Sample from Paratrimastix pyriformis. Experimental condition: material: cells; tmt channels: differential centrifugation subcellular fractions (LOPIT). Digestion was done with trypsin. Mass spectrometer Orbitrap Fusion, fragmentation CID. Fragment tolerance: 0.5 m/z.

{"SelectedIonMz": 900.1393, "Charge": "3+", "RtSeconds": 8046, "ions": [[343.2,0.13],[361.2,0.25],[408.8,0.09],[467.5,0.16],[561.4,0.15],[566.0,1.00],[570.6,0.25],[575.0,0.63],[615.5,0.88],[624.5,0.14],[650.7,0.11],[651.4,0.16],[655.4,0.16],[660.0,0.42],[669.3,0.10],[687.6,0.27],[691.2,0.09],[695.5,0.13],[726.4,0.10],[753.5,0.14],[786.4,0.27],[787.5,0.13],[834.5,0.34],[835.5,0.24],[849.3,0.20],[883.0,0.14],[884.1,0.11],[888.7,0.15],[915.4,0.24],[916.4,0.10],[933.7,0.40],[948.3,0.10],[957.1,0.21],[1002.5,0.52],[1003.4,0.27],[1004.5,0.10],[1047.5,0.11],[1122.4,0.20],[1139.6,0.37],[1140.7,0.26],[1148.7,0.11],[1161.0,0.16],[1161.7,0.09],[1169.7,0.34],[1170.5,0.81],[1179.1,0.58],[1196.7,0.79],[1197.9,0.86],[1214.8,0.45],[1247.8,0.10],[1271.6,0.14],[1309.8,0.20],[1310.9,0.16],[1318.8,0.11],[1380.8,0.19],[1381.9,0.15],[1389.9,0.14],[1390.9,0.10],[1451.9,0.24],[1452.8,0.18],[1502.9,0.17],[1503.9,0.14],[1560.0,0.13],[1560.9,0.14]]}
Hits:
1. [TMT6plex]-MPAGTFVNTVAAIGHSEGC[Carbamidomethyl]LLAPR | confident
Modified residues: a TMT 6/10/11-plex tag on the N-terminus and carbamidomethylation on C19
Mass error: +1.0 ppm
Backbone bonds with an ion: 15 of 23
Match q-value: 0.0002
From protein: Uncharacterized protein (PAPYR_3698, A0ABQ8UQI1)
Location: 150-173
Observed mass: 2697.396 Da
Residues the ladder does not order: P2-T5, V7-N8, G18-L20, A22-R24
Fragment assignments: 1196.7 y(11), 575.0 b(9)^2, 1002.5 y(9), 660.0 b(11)^2, 1139.6 y(10), 1169.7 y(23)^2, 834.5 b(6), 786.4 y(7), 687.6 b(5), 1003.4 y(9) M+1, 1140.7 y(10) M+1, 361.2 b(1), 570.6 y(10)^2, 1451.9 y(14), 915.4 y(8), 957.1 b(17)^2, 1122.4 b(20)^2, 849.3 b(15)^2, 1309.8 y(12), 1380.8 y(13), 1452.8 y(14) M+1, 1502.9 b(13), 1310.9 y(12) M+1, 655.4 y(12)^2, 1381.9 y(13) M+1, 1389.9 b(12), 1560.9 b(14) M+1, 1503.9 b(13) M+1, 343.2 y(3), 695.5 b(12)^2, 1560.0 b(14), 787.5 y(7) M+1, 1148.7 b(9), 1318.8 b(11), 1047.5 b(8), 916.4 y(8) M+1, 1390.9 b(12) M+1, 726.4 y(14)^2, 1247.8 b(10), 691.2 y(13)^2